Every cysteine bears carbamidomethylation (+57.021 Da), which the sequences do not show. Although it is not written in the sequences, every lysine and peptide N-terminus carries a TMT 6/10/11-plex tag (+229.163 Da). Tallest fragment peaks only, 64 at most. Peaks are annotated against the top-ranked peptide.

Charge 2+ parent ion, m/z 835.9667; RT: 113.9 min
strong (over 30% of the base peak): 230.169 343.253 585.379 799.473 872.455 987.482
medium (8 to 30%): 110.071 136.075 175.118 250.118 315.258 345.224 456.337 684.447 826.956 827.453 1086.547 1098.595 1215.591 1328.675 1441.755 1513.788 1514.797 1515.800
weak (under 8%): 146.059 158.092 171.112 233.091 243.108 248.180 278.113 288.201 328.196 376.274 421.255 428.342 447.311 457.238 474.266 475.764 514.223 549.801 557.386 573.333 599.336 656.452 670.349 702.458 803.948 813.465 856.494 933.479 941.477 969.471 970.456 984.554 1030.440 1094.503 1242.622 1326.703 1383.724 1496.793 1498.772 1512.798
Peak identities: y1 +R 175.118; y2 +L 288.201; y3 +G 345.224; y4 +E 474.266; b9 1326.703; b10 +G 1383.724; b11 +L 1496.793; y1-17 158.092; y3-17 328.196; y4-17 457.238; prec-18^2 826.956; prec-17^2 827.453; tag ion 230.169
Leading candidate: NQLLQEELEGLR
ID confidence: fairly confident, 90%
Theoretical neutral mass: 1669.9202 Da
Precursor mass error: -0.8 ppm
Matched intensity: 18%
Bond coverage: 4 of 11
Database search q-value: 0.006
Source protein: Periplakin (PPL, A0ABI7WEE3)

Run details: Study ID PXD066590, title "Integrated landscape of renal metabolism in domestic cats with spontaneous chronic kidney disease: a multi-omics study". The specimen is from Felis catus. Conditions of this sample: material: kidney cortex. Protein cleavage by trypsin. These spectra were measured on Orbitrap Fusion Lumos.